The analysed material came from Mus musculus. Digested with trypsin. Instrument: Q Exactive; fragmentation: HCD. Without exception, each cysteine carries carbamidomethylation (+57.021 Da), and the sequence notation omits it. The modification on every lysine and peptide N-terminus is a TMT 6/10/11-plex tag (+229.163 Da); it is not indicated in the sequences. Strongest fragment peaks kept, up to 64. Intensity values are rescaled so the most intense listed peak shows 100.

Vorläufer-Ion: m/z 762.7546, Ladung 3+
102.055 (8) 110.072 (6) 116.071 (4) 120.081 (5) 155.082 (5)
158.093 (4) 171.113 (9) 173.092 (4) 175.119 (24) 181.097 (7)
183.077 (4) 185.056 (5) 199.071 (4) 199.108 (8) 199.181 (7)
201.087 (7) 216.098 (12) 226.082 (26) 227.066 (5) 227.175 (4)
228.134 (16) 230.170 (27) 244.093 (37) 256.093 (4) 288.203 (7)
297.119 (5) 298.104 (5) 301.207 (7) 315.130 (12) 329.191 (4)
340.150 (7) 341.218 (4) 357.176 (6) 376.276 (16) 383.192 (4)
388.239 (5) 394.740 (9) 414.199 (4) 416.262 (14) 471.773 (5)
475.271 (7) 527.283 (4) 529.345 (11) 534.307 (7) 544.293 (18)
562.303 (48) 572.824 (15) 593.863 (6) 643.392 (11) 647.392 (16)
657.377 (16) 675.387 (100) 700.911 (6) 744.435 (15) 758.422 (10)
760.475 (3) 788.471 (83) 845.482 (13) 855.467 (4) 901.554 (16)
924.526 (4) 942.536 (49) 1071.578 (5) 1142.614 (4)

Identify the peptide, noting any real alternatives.
ASSSILINEAEPTTNIQIR - 99%

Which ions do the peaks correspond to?
* 175.119 = y1
* 288.203 = y2
* 416.262 = y3
* 529.345 = y4
* 643.392 = y5
* 744.435 = y6
* 845.482 = y7
* 942.536 = y8
* 471.773 = y8^2+
* 1071.578 = y9
* 1142.614 = y10
* 301.207 = b1
* 388.239 = b2
* 475.271 = b3
* 562.303 = b4
* 675.387 = b5
* 788.471 = b6
* 901.554 = b7
* 158.093 = y1-NH3
* 924.526 = y8-H2O
* 527.283 = y9-H2O^2+
* 544.293 = b4-H2O
* 657.377 = b5-H2O
* 534.307 = a4
* 647.392 = a5
* 760.475 = a6
* 171.113 = internal PT-CO
* 173.092 = internal EA-CO
* 181.097 = internal PT-H2O
* 183.077 = internal EA-H2O
* 199.108 = internal PT
* 199.181 = internal IL-CO
* 201.087 = internal EA
* 216.098 = internal TN
* 226.082 = internal NE-H2O
* 227.175 = internal IL
* 228.134 = internal IN
* 244.093 = internal NE
* 297.119 = internal NEA-H2O
* 315.130 = internal NEA
* 341.218 = internal LIN
* 357.176 = internal INE
* 414.199 = internal PTTN
* 102.055 = imm. E
* 230.170 = cleaved tag